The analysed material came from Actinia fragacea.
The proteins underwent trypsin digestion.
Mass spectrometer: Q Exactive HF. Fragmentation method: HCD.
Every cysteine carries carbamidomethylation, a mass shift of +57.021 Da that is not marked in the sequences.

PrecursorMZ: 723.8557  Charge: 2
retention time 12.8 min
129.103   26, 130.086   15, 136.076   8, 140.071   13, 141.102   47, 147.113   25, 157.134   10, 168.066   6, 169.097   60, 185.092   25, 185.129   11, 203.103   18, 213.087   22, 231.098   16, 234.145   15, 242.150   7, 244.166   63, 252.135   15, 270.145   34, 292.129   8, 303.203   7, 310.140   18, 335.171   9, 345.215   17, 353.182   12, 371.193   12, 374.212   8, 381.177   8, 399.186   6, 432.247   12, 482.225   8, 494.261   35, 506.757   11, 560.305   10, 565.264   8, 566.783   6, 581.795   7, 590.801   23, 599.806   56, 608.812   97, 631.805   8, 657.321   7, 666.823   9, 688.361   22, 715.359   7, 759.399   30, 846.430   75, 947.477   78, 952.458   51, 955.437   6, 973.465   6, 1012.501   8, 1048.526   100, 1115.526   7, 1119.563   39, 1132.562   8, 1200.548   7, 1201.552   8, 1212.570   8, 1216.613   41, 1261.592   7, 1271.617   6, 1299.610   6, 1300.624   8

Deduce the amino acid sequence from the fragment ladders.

The precursor at m/z 723.8557 with charge 2+ has a neutral mass of 1445.697 Da.

For the y series, read from the C-terminus and start from water plus a proton (19.018):
y1 147.113: +128.095 = K
y2 244.166: +97.053 = P
y3 345.215: +101.049 = T
y4 432.247: +87.032 = S
y5 560.305: +128.058 = Q
y6 688.361: +128.056 = Q
y7 759.399: +71.038 = A
y8 846.430: +87.031 = S
y9 947.477: +101.047 = T
y10 1048.526: +101.049 = T
y11 1119.563: +71.037 = A
y12 1216.613: +97.050 = P
From the final y ion to the whole peptide (MH+): 230.09 = maybe E + T, or M + V; order not shown

b ions, from the N-terminus, starting at a proton (1.007):
b2 231.098: +230.091 = maybe E + T, or M + V; order not shown
b4 399.186: +168.088 = maybe A + P; order not shown

Putting the steps together: (230.091 Da)PATTSAQQSTPK. This is not a full sequence.

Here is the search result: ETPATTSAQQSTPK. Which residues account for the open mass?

ET accounts for the 230.091 gap (calc. 230.090).
Peptide mass: 1445.700 Da (calculated).

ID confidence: near certain
Assignments:
- y10, 1048.526
- y12++, 608.812
- y9, 947.477
- y8, 846.430
- y2, 244.166
- int(PA), 169.097
- y12-H2O++, 599.806
- int(PA-CO), 141.102
- y12, 1216.613
- y11, 1119.563
- int(TPA), 270.145
- y7, 759.399
- y1-H2O, 129.103
- y1, 147.113
- y6, 688.361
- b2-H2O, 213.087
- a2, 203.103
- b3-H2O, 310.140
- y3, 345.215
- b2, 231.098
- y1-NH3, 130.086
- int(TPA-H2O), 252.135
- y4, 432.247
- y7-H2O++, 371.193
- y5, 560.305
- b4-H2O, 381.177
- b5-H2O, 482.225
- b4, 399.186